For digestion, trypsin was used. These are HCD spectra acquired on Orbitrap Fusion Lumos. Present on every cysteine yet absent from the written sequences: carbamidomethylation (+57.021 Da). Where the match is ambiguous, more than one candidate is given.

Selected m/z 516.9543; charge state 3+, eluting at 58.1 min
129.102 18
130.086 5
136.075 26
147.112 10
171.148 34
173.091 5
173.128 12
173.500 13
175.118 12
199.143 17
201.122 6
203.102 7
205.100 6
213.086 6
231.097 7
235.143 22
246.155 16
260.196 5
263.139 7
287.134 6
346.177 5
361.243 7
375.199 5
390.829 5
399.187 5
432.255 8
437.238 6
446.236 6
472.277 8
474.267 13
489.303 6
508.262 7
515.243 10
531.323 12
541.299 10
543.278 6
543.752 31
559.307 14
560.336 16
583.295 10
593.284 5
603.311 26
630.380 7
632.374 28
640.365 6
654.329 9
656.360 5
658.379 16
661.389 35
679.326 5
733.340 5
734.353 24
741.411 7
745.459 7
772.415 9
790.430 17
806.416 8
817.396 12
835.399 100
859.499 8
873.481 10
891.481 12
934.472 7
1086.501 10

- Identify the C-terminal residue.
  Lysine (K)

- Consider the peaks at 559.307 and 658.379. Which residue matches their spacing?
  Observed difference: 99.072. Matching residue: valine (V). Residue mass: 99.068.

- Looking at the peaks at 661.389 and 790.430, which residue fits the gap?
  The difference is 129.041, which corresponds to glutamate (E), residue mass 129.043.

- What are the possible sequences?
  1. KITESVTETAQTIK (99%)

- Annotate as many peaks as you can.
  661.389 y6, 129.102 y1-H2O, 790.430 y7, 658.379 b6, 560.336 y5, 559.307 b5, 891.481 y8, 541.299 b5-H2O, 873.481 y8-H2O, 147.112 y1, 654.329 y12++, 772.415 y7-H2O, 472.277 b4, 741.411 b7-H2O, 630.380 a6, 361.243 y3, 640.365 b6-H2O, 437.238 y8-H2O++, 489.303 y4, 446.236 y8++, 260.196 y2, 130.086 y1-NH3
Apparently also in the isolation window: VVTMEVEAR, charge 2, m/z 517.27; its peaks: 175.118 y1, 199.143 b2, 246.155 y2, 375.199 y3, 474.267 y4, 603.311 y5, 734.353 y6, 835.399 y7